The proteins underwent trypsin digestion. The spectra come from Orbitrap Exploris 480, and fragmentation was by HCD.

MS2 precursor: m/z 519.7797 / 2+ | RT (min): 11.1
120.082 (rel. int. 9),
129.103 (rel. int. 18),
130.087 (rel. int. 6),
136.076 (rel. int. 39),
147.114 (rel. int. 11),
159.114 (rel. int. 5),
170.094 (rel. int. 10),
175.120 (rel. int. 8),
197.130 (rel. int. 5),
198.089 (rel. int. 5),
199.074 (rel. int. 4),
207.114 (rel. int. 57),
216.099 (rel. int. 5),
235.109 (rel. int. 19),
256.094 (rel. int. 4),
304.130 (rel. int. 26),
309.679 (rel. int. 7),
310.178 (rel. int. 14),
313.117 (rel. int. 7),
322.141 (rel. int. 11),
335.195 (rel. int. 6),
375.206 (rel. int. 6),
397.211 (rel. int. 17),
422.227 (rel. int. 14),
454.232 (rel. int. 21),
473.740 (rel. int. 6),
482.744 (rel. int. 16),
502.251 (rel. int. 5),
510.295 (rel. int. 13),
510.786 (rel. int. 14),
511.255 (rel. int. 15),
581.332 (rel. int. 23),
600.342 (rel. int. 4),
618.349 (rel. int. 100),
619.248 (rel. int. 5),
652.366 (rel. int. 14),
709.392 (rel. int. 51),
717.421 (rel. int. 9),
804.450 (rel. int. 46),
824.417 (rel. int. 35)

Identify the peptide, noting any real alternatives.
#1 AYSVPVSSTK [0.99]

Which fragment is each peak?
- y_1-H2O+, 129.103
- y_1-NH3+, 130.087
- imm Y, 136.076
- y_1+, 147.114
- int. VP, 197.130
- a_2+, 207.114
- b_2+, 235.109
- b_3-H2O+, 304.130
- y_6++, 309.679
- b_3+, 322.141
- y_3+, 335.195
- y_4+, 422.227
- y_6-H2O+, 600.342
- y_6+, 618.349
- y_7+, 717.421
- y_8+, 804.450

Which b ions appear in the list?
b2 and b3.